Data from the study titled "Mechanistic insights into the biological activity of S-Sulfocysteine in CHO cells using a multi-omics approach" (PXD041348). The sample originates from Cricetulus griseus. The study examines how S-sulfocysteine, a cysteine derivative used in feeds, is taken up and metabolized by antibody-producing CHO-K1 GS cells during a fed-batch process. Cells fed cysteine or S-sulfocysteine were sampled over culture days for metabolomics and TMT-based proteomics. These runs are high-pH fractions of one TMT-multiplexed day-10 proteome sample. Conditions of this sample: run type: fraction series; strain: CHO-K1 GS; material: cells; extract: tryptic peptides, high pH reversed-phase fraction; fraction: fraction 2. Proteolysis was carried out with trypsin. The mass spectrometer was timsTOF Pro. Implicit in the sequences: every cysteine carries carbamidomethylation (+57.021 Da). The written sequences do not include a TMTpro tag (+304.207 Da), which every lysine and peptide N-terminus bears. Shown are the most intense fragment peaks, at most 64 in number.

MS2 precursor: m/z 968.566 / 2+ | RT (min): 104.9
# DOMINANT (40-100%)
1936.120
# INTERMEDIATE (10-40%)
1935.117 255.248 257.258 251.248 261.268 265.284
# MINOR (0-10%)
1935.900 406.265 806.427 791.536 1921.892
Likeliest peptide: TPSSEPELIQVK
Confidence: fairly confident
Alternatives: none
Mods: only the fixed ones; Theoretical neutral mass: 1935.1174 Da; Explained intensity: 52%; Neutral mass: 1935.117 Da; Order not shown by the fragments: P2-E5, P6-L8, I9-K12
Peak annotations: b1 = 406.265 | y4 = 791.536 | b5 = 806.427 | parent = 1936.120